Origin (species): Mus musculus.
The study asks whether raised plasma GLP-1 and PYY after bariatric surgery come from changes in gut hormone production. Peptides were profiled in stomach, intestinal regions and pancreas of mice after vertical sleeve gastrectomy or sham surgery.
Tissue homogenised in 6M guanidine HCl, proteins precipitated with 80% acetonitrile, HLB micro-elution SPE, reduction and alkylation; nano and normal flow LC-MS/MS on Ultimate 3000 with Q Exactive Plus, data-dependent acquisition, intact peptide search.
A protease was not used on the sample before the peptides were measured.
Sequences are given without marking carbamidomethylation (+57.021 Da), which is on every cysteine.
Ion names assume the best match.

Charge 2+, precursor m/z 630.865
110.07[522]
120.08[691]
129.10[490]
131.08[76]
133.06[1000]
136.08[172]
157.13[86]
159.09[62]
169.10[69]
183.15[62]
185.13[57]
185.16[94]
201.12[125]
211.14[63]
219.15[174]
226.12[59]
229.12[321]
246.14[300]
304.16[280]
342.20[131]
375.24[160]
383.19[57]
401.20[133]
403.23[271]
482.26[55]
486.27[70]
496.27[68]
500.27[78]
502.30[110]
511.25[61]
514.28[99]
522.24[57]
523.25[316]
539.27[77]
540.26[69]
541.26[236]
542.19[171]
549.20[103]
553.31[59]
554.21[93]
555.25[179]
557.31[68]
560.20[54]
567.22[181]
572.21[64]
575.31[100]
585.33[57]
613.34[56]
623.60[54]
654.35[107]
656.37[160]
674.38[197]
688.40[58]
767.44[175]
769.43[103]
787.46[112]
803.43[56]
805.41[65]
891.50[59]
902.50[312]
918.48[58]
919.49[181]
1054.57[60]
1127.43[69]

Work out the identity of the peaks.
y1 +N: 133.06
y2 +L: 246.14
b3 +VFG: 304.16
b4 +V: 403.23
b5 +V: 502.30
b7 +TA: 674.38
b8 +I: 787.46
b9 +D: 902.50
y2-NH3: 229.12
y3-NH3: 342.20
b6-H2O: 585.33
a2: 219.15
a4: 375.24
internal-AI-CO: 157.13
internal-AI: 185.13
internal-VT: 201.12
internal-TAID: 401.20
F immonium: 120.08

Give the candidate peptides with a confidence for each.
VFGVVTAIDLLN
Reliability: 0.99
Alternatives: none in contention

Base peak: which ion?
m/z 133.06 is assigned as y1, that is, the last residue (N), charge 1+.